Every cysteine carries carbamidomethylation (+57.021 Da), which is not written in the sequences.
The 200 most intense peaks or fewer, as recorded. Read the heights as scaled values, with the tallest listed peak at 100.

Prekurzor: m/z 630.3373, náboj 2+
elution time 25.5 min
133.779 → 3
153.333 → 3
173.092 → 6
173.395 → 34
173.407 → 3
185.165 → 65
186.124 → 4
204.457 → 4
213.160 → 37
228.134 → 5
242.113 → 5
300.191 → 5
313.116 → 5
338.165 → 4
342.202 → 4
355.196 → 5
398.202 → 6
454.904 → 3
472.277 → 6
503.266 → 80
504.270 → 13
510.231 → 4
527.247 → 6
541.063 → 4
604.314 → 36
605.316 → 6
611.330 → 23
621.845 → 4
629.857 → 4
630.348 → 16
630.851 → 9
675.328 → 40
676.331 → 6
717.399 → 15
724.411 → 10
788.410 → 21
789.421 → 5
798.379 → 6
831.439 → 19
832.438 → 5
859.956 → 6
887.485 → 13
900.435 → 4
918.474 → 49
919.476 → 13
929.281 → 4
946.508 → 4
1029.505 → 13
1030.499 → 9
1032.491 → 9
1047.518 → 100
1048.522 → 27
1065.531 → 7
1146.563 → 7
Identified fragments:
y4: 503.266
y5: 604.314
y6: 717.399
y7: 831.439
y8: 918.474
y9: 1047.518
b2: 213.160
b3: 342.202
y9-H2O: 1029.505
a2: 185.165
int(NL): 228.134
y4 iso1: 504.270
y5 iso1: 605.316
y7 iso1: 832.438
y8 iso1: 919.476
y9-H2O iso1: 1030.499
y9 iso1: 1048.522
Proposed peptide: LVESNLTPCVK [0.99]
Modifications: only the fixed ones | Formula: C54H94N14O18S | Cleavages seen: 6 of 10 | Source protein: Divalent-cation tolerance protein CutA (cutA, A0A0D8FW38) | Precursor neutral mass: 1258.660 Da | Stretches of unproven order: L1-V2, P8-K11
Further peaks fit a co-eluting peptide: ATSLVIPAM[Oxidation]QGR (2+), giving b2 173.092, b5 472.277, y6 675.328, y7 788.410, y8 887.485

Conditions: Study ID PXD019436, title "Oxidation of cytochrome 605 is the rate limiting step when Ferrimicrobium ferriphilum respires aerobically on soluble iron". Sampled organism(s): Ferrimicrobium acidiphilum DSM 19497. Conditions of this sample: run type: fraction series; strain: DSM 19497; material: cells; fraction: basic reverse phase fraction 09. Proteins were digested with trypsin. MS2 spectra: HCD, acquired on Orbitrap Fusion.